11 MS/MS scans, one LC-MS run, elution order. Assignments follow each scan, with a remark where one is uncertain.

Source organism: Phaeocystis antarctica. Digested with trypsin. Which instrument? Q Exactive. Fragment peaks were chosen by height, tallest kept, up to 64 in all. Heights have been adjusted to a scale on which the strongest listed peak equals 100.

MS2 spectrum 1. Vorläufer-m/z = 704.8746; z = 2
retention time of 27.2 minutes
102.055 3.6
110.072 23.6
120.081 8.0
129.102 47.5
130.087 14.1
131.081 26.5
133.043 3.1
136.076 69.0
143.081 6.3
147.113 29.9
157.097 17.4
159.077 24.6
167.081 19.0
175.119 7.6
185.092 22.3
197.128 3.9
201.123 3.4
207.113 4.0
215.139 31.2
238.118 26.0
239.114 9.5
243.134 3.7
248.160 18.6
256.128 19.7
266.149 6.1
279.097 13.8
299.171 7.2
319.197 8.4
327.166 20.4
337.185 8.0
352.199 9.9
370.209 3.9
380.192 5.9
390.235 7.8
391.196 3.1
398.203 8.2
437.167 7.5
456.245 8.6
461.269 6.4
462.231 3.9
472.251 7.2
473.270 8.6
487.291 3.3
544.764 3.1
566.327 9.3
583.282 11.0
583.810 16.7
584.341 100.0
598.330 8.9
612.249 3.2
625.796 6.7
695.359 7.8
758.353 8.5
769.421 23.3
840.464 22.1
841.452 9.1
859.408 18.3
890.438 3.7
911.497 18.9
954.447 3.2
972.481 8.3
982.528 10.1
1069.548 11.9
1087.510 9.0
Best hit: ELPSAAAGQPPAATK
Confidence: firm, 99%
Mods: none
Chemical formula: C61H101N17O21
Precursor error: -0.8 ppm
Neutral mass: 1407.735 Da
Peaks accounted for: {"102.055": "a1", "129.102": "y1-18", "130.087": "y1-17", "147.113": "y1", "215.139": "a2", "238.118": "int(PSA-18)", "243.134": "b2", "248.160": "y2", "256.128": "int(PSA)", "266.149": "int(PPA)", "319.197": "y3", "327.166": "int(PSAA)", "337.185": "int(PPAA)", "380.192": "int(GQPP)", "390.235": "y4", "398.203": "int(PSAAA)", "456.245": "y10^2+", "487.291": "y5", "566.327": "y6-18", "583.810": "y13^2+", "584.341": "y6", "769.421": "y8", "840.464": "y9", "911.497": "y10", "982.528": "y11", "1069.548": "y12"}

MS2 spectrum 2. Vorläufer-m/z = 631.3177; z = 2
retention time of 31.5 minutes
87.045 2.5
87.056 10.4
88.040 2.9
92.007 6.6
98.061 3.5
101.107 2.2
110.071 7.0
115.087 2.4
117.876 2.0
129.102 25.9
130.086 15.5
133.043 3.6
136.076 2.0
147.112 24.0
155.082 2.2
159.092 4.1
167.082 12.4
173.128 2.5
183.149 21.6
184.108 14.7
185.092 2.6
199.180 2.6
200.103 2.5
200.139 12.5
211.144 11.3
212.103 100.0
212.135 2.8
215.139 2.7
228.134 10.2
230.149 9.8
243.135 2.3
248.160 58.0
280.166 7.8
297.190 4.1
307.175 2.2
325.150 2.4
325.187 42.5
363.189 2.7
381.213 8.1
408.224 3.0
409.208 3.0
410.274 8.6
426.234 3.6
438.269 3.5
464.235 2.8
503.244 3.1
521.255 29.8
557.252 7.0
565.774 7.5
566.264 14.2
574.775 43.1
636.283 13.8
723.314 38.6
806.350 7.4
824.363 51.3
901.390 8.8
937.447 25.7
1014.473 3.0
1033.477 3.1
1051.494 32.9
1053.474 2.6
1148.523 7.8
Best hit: IPNLTSDGTDTK
Confidence: firm, 99%
Mods: none
Chemical formula: C52H88N14O22
Precursor error: +0.9 ppm
Neutral mass: 1260.621 Da
Peaks accounted for: {"87.056": "N immonium", "88.040": "D immonium", "101.107": "K immonium", "129.102": "y1-18", "130.086": "y1-17", "147.112": "y1", "183.149": "a2", "184.108": "int(PN-28)", "200.139": "int(NL-28)", "211.144": "b2", "212.103": "int(PN)", "215.139": "int(LT)", "228.134": "int(NL)", "230.149": "y2-18", "248.160": "y2", "297.190": "a3", "307.175": "b3-18", "325.187": "b3", "363.189": "y3", "410.274": "a4", "426.234": "int(PNLT)", "438.269": "b4", "464.235": "y4", "503.244": "y5-18", "521.255": "y5", "565.774": "y11-18^2+", "566.264": "y11-17^2+", "574.775": "y11^2+", "636.283": "y6", "723.314": "y7", "806.350": "y8-18", "824.363": "y8", "937.447": "y9", "1014.473": "b10", "1033.477": "y10-18", "1051.494": "y10"}

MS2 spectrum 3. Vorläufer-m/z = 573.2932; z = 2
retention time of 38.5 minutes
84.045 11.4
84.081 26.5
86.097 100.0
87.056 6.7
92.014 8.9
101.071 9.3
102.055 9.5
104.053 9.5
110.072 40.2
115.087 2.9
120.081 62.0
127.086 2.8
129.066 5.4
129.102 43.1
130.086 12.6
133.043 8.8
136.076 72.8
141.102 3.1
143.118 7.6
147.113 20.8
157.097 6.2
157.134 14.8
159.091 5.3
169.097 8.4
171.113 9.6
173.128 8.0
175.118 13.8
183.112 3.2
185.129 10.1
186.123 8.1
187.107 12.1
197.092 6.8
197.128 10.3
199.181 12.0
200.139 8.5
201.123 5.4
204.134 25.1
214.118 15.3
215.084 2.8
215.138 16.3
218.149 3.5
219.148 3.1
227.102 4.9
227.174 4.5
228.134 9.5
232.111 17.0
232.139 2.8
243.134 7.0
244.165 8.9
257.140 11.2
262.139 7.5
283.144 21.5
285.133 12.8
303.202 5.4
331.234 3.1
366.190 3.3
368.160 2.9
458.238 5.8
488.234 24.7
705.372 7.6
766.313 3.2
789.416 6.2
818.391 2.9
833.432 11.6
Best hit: HFVGC[Carbamidomethyl]ELVGK
Confidence: firm, 98%
Mods: carbamidomethylation on C5
Chemical formula: C51H80N14O14S
Precursor error: +1.7 ppm
Neutral mass: 1144.572 Da
Peaks accounted for: {"84.045": "E-18 immonium", "84.081": "K-17 immonium", "86.097": "L/I immonium", "102.055": "E immonium", "110.072": "H immonium", "120.081": "F immonium", "129.102": "y1-18", "130.086": "y1-17", "133.043": "C(cam) immonium", "147.113": "y1", "186.123": "y2-18", "187.107": "y2-17", "204.134": "y2", "257.140": "a2", "285.133": "b2", "303.202": "y3", "366.190": "b3-18"}

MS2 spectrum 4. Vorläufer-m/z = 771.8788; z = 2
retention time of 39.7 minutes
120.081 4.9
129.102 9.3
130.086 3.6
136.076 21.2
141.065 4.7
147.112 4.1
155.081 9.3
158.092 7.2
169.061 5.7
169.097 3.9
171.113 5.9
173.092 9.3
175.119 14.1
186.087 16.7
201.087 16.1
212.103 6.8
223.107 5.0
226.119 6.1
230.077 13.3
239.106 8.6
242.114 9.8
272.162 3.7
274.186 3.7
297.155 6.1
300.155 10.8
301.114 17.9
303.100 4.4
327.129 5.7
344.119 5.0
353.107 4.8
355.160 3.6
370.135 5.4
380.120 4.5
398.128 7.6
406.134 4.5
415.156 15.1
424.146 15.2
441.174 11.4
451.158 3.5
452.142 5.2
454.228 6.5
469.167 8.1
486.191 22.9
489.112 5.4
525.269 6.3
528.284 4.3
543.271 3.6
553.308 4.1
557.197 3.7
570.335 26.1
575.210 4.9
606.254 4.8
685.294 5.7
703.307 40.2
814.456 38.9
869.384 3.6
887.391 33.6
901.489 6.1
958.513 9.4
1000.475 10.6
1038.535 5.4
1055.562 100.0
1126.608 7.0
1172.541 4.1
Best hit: AEVATALPSPPC[Carbamidomethyl]SDK
Confidence: firm, 99%
Mods: carbamidomethylation on C12
Chemical formula: C65H107N17O24S
Precursor error: +2.3 ppm
Neutral mass: 1541.743 Da
Peaks accounted for: {"129.102": "y1-18", "130.086": "y1-17", "147.112": "y1", "173.092": "a2", "201.087": "b2", "272.162": "a3", "300.155": "b3", "454.228": "b5-18", "525.269": "b6-18", "543.271": "b6", "557.197": "int(PPC[Carbamidomethyl]SD)", "606.254": "y5", "685.294": "y6-18", "703.307": "y6", "869.384": "y8-18", "887.391": "y8", "1000.475": "y9"}
Probably mixed in: ANDNAPGSPFPAQVR [z=2] - y1 175.119, b2 186.087, y2 274.186, b3 301.114, b4 415.156, b5 486.191, y5 570.335, y7 814.456, y8 901.489, y9 958.513, y10 1055.562

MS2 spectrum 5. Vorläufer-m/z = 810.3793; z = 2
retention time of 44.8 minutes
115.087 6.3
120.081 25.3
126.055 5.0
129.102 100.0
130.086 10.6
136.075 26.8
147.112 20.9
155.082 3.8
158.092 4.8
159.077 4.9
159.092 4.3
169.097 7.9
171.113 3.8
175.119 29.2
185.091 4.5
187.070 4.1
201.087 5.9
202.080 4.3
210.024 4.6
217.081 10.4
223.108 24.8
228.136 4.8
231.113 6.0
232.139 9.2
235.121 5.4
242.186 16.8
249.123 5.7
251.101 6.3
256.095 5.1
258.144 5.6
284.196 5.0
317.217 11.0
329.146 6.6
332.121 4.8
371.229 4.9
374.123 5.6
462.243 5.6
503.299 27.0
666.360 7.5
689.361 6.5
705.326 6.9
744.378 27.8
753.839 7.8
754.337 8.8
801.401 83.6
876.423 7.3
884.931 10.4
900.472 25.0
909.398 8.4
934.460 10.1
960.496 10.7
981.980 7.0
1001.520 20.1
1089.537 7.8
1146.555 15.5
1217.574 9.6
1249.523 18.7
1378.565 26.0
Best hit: LKEEDEEEDWGLK
Confidence: firm, 99%
Mods: none
Chemical formula: C70H106N16O28
Precursor error: +4.8 ppm
Neutral mass: 1618.744 Da
Peaks accounted for: {"129.102": "y1-18", "130.086": "y1-17", "147.112": "y1", "159.092": "W immonium", "242.186": "b2", "317.217": "y3", "371.229": "b3", "503.299": "y4", "753.839": "y12^2+", "754.337": "y12^2+ isotope", "1249.523": "y10", "1378.565": "y11"}

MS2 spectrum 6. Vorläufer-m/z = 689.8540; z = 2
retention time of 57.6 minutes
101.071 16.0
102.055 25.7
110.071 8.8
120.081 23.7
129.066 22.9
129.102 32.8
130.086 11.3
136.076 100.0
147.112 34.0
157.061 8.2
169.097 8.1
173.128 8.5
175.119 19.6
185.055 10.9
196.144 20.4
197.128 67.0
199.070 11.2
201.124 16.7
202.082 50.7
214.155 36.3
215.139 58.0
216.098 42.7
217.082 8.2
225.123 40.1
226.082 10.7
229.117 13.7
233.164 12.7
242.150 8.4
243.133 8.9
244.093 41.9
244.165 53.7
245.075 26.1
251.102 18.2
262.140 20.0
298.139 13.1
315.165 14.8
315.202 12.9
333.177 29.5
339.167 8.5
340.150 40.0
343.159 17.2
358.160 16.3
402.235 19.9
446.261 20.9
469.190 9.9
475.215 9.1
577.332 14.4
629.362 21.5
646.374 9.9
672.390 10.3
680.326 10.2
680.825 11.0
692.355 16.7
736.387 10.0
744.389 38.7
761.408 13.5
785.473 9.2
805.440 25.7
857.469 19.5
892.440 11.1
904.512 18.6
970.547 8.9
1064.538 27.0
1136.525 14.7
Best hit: SNIC[Carbamidomethyl]VIDITSTR
Confidence: firm, 99%
Mods: carbamidomethylation on C4
Chemical formula: C56H99N17O21S
Precursor error: +0.9 ppm
Neutral mass: 1377.693 Da
Peaks accounted for: {"175.119": "y1", "185.055": "b2-17", "202.082": "b2", "298.139": "b3-17", "315.165": "b3", "577.332": "y5", "692.355": "y6", "805.440": "y7", "904.512": "y8", "1064.538": "y9"}
Probably mixed in: ELDYLDGAVSAPK [z=2] - y1 147.112, b2 243.133, y2 244.165, y3 315.202, b3 358.160, y4 402.235, y7 629.362, y8 744.389, y9 857.469

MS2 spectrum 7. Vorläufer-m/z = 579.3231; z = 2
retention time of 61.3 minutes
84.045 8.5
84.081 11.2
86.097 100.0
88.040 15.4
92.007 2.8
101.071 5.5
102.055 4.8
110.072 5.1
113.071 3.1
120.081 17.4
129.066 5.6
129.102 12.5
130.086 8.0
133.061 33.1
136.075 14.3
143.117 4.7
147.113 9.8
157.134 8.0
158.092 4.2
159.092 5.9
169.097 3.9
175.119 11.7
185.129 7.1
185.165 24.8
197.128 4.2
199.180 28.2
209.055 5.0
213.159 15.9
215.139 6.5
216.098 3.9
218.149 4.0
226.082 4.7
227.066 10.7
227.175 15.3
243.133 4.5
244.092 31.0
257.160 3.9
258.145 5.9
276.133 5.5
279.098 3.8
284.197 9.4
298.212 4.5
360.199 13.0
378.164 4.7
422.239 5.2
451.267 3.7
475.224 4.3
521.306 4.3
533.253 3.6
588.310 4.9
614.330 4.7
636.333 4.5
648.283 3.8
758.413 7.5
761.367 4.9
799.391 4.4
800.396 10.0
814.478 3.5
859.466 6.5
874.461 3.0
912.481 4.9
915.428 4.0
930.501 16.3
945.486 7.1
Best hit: VLALLDDAEAK
Confidence: firm, 99%
Mods: none
Chemical formula: C51H88N12O18
Precursor error: -2.0 ppm
Neutral mass: 1156.632 Da
Peaks accounted for: {"84.045": "E-18 immonium", "84.081": "K-17 immonium", "86.097": "L/I immonium", "88.040": "D immonium", "102.055": "E immonium", "129.102": "y1-18", "130.086": "y1-17", "147.113": "y1", "185.165": "a2", "213.159": "b2", "218.149": "y2", "284.197": "b3", "298.212": "int(LAL)", "533.253": "y5", "648.283": "y6", "761.367": "y7", "874.461": "y8", "945.486": "y9"}
Probably mixed in: DQIYDVFQK [z=2] - b2 244.092, y3 422.239, y4 521.306, y5 636.333, y7 912.481

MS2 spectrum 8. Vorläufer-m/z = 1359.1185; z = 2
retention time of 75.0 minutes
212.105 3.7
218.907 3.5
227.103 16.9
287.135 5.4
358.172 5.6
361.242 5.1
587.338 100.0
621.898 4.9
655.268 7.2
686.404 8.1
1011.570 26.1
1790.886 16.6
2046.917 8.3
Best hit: TANAEANPNAM[Oxidation]ETDEMPDLVPEITK
Confidence: tentative, 45%
Not ruled out: TANAEANPNAMETDEM[Oxidation]PDLVPEITK (tentative, 45%)
Neutral mass: 2716.222 Da
Peaks accounted for, taking the likeliest candidate: {"212.105": "int(NP)", "227.103": "int(PE)", "287.135": "b3", "358.172": "b4", "361.242": "y3", "587.338": "y5", "655.268": "b7-17", "686.404": "y6", "1011.570": "y9"}

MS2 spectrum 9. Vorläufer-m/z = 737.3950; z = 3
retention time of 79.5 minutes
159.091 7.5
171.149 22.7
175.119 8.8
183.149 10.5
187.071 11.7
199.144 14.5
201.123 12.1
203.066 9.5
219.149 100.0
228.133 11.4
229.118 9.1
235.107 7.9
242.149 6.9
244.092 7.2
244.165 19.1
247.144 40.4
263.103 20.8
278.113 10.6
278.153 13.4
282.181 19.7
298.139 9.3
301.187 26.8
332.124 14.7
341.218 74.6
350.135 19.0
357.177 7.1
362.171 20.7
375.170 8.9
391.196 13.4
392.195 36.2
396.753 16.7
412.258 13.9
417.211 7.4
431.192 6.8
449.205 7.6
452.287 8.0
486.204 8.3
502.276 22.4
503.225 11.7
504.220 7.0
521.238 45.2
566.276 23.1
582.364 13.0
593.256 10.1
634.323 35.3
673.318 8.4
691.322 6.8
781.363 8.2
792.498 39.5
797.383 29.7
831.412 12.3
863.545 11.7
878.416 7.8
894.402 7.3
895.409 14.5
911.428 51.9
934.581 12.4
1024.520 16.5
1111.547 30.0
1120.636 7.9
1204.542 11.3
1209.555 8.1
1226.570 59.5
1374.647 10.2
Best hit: VVTFDELQASGEAAPLAVAPPK
Confidence: good, 90%
Mods: none
Chemical formula: C100H160N24O32
Precursor error: +0.1 ppm
Neutral mass: 2209.163 Da
Peaks accounted for: {"171.149": "a2", "199.144": "b2", "242.149": "int(AVA)", "244.165": "y2", "282.181": "b3-18", "341.218": "y3", "396.753": "y8^2+", "412.258": "y4", "452.287": "int(PLAVA)", "582.364": "y6", "673.318": "b6-18", "691.322": "b6", "792.498": "y8", "863.545": "y9", "934.581": "y10", "1120.636": "y12"}
Probably mixed in: GGLDFLKDDENINSQPFM[Oxidation]R [z=3] - y1 175.119, b3 228.133, y4 566.276, y6 781.363, y7 895.409, b11 1204.542

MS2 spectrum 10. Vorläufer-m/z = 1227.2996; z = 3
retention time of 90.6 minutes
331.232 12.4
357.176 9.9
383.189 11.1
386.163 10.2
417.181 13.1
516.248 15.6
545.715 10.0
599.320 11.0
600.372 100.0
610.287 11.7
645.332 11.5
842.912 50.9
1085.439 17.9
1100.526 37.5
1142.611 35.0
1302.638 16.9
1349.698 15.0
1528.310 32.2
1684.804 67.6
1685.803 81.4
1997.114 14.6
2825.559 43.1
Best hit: LQDNGVLLEGSLLKPSMTVPGVEC[Carbamidomethyl]PDKSDPATIAK
Confidence: tentative, 60%
Not ruled out: something else (tentative, 40%)
Neutral mass: 3678.877 Da
Peaks accounted for: {"331.232": "y3", "357.176": "b3", "383.189": "int(PGVE)", "417.181": "int(PSMT)", "516.248": "int(PSMTV)", "600.372": "y6", "610.287": "b6-17", "842.912": "y16^2+", "1100.526": "y21^2+", "1142.611": "y11", "1302.638": "y12", "1349.698": "y26^2+", "1684.804": "y16", "1685.803": "y16 isotope"}

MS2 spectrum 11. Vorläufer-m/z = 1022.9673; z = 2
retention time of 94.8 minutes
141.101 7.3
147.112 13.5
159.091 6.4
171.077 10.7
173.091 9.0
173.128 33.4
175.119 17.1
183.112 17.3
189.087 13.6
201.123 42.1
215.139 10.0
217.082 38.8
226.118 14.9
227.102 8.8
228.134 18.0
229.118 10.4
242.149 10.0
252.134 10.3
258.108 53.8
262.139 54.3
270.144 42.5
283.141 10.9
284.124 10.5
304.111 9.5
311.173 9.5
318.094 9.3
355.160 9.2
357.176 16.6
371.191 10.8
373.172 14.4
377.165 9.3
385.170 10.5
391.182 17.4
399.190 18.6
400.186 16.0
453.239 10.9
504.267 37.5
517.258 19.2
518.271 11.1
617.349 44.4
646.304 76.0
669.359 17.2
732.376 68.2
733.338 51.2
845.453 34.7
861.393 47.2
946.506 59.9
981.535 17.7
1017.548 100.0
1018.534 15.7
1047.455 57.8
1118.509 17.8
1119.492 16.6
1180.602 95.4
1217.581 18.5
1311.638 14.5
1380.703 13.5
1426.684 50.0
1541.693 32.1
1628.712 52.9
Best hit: VTSESDDMYATLDLLEDK
Confidence: firm, 99%
Mods: none
Chemical formula: C86H137N19O36S
Precursor error: +0.3 ppm
Neutral mass: 2043.920 Da
Peaks accounted for: {"147.112": "y1", "171.077": "int(TS-18)", "173.091": "int(AT)", "173.128": "a2", "183.112": "b2-18", "189.087": "int(TS)", "201.123": "b2", "215.139": "int(TL)", "217.082": "int(SE)", "229.118": "int(LD)", "262.139": "y2", "270.144": "b3-18", "304.111": "int(SES)", "318.094": "int(SDD)", "373.172": "y3-18", "391.182": "y3", "399.190": "b4-18", "504.267": "y4", "617.349": "y5", "732.376": "y6", "845.453": "y7", "946.506": "y8", "1017.548": "y9", "1180.602": "y10", "1311.638": "y11", "1426.684": "y12", "1541.693": "b14", "1628.712": "y14"}